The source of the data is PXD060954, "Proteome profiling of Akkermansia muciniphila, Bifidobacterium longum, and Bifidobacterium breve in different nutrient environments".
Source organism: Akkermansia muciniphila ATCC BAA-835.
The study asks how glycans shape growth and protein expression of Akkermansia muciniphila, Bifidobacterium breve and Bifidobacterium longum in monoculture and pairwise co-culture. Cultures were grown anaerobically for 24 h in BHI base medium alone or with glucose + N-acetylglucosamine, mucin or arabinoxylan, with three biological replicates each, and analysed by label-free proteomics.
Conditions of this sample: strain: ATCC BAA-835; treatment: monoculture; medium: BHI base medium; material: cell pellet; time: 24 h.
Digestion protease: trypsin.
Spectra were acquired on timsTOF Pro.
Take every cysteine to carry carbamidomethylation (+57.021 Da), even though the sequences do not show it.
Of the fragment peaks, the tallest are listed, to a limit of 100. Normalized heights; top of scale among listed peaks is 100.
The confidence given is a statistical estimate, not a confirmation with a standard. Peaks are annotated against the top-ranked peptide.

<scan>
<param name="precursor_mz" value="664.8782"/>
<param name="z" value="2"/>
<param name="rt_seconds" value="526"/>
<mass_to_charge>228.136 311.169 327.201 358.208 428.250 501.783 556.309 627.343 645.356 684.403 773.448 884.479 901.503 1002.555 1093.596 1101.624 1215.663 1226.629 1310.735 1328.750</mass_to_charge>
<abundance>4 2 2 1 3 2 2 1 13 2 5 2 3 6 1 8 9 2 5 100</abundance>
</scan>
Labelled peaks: 645.36 = y7, 773.45 = y8, 901.50 = y9, 1002.56 = y10, 501.78 = y10^2, 1101.62 = y11, 1215.66 = y12, 228.14 = b2, 327.20 = b3, 428.25 = b4, 556.31 = b5, 684.40 = b6, 627.34 = y7-H2O, 884.48 = y9-NH3, 1093.60 = b11-H2O, 1328.75 = precursor, 358.21 = internal-TQK
Sequence: INVTQKPSGVSAK
Conf.: 0.99
Runners-up: nothing close
Mods: none | Theoretical neutral mass: 1327.7460 Da | Precursor mass error: -3.1 ppm | Explained intensity: 95% | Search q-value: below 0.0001 | Organism: Akkermansia muciniphila